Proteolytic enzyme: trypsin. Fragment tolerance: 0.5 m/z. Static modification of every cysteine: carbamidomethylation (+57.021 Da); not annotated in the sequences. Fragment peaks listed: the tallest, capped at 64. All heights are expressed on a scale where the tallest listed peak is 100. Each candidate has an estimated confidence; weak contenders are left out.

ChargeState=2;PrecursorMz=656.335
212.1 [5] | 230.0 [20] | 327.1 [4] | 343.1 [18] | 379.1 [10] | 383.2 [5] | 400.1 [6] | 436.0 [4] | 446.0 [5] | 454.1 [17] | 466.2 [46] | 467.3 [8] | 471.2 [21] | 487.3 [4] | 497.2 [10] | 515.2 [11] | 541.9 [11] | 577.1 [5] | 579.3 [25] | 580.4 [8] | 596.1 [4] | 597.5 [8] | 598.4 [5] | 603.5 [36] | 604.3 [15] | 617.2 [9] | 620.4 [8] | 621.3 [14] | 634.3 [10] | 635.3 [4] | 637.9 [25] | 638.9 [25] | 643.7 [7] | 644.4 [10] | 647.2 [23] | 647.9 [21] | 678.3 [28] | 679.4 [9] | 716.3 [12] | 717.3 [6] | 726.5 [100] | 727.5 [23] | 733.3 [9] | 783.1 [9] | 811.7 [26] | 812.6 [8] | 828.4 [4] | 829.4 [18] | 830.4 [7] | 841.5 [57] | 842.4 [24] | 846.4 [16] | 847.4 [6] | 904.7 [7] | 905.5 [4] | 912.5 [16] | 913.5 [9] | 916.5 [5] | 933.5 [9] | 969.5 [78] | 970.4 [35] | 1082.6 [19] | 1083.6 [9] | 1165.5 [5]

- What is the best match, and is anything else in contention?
  DNLGAYVISMTK [0.99]

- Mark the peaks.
  969.5: y9, 841.5: y7, 466.2: y4, 970.4: y9 M+1, 678.3: y6, 579.3: y5, 842.4: y7 M+1, 647.2: precursor-H2O++, 471.2: b5, 230.0: b2, 1082.6: y10, 343.1: b3, 829.4: b8-NH3, 454.1: b5-NH3, 846.4: b8, 912.5: y8, 716.3: b7-NH3, 541.9: y10++, 634.3: b6, 379.1: y3, 679.4: y6 M+1, 933.5: b9, 733.3: b7, 617.2: b6-NH3, 1083.6: y10 M+1, 913.5: y8 M+1, 580.4: y5 M+1, 467.3: y4 M+1, 830.4: b8-NH3 M+1, 400.1: b4, 847.4: b8 M+1, 717.3: b7-NH3 M+1, 916.5: b9-NH3, 212.1: b2-H2O, 383.2: b4-NH3, 1165.5: b11, 635.3: b6 M+1, 828.4: b8-H2O

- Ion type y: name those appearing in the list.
  y3, y4, y5, y6, y7, y8, y9 and y10.

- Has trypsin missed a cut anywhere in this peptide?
  There are none.